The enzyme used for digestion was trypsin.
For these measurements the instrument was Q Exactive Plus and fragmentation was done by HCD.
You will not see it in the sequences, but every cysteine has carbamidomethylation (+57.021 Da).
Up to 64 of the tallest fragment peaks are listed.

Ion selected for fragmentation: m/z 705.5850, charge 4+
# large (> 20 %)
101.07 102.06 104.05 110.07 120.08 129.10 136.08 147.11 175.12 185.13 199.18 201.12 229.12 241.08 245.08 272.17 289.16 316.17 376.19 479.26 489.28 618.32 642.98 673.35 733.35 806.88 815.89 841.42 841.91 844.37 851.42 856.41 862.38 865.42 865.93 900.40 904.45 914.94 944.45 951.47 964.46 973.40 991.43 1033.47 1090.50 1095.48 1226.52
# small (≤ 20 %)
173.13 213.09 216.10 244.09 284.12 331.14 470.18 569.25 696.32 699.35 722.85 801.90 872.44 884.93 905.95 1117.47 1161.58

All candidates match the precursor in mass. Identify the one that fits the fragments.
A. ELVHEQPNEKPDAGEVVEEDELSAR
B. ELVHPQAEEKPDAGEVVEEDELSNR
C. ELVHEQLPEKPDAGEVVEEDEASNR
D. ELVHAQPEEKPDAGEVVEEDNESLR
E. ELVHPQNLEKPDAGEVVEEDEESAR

B: ELVHPQAEEKPDAGEVVEEDELSNR. b and y ions matched to peaks: 3 for A, 17 for B, 4 for C, 14 for D and 2 for E.

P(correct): 0.90
Ion assignments: 175.12 = y1, 289.16 = y2, 376.19 = y3, 489.28 = y4, 618.32 = y5, 733.35 = y6, 862.38 = y7, 991.43 = y8, 1090.50 = y9, 479.26 = b4, 904.45 = b8, 1033.47 = b9, 1161.58 = b10, 722.85 = b13²⁺, 815.89 = b15²⁺, 865.42 = b16²⁺, 914.94 = b17²⁺, 696.32 = b19³⁺, 844.37 = y7-H2O, 973.40 = y8-H2O, 884.93 = y16-H2O²⁺, 806.88 = b15-H2O²⁺, 856.41 = b16-H2O²⁺, 905.95 = b17-H2O²⁺, 102.06 = a1, 173.13 = int LS-CO, 201.12 = int LS, 213.09 = int PD, 229.12 = int EV, 244.09 = int DAG, 245.08 = int ED, 284.12 = int PDA, 569.25 = int PDAGEV, 101.07 = immonium Q, 110.07 = immonium H